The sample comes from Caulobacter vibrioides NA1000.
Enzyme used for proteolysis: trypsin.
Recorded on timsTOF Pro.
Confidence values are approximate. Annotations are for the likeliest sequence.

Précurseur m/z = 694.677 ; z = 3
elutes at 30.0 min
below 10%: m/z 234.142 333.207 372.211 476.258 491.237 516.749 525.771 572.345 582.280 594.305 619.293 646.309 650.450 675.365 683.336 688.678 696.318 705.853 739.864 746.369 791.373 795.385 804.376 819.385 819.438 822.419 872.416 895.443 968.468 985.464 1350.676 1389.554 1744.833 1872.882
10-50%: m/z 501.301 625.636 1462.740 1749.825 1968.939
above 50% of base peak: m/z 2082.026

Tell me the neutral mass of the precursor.
Taking the proton mass 1.00728 off the m/z and then multiplying by 3 gives 2081.009 Da.

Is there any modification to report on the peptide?
Yes, the peptide carries carbamidomethylation on C12.

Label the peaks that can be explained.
{"234.142": "y2 +SK", "333.207": "y3 +V", "501.301": "y5 +PA", "572.345": "y6 +A", "895.443": "y8 +YC[+57.0215]", "516.749": "y9^2+ +H", "739.864": "y13^2+", "872.416": "y15^2+ +HQ", "1968.939": "y17 +PQ", "476.258": "b4", "675.365": "b6 +QA", "822.419": "b7 +F", "525.771": "b9^2+ +LD", "594.305": "b10^2+ +H", "1350.676": "b11 +Y", "791.373": "b13^2+ +C[+57.0215]A", "1749.825": "b15 +PA", "968.468": "b17^2+ +VS", "795.385": "y14-NH3^2+", "688.678": "precursor-H2O^3+", "2082.026": "precursor", "491.237": "PQHQ internal"}

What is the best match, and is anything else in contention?
LPQHQAFLDHYC[+57.0215]APAVSK, probability 99%

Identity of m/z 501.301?
m/z 501.301 is due to y5, that is, the last 5 residues (PAVSK), charge 1+.

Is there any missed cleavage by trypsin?
There are none.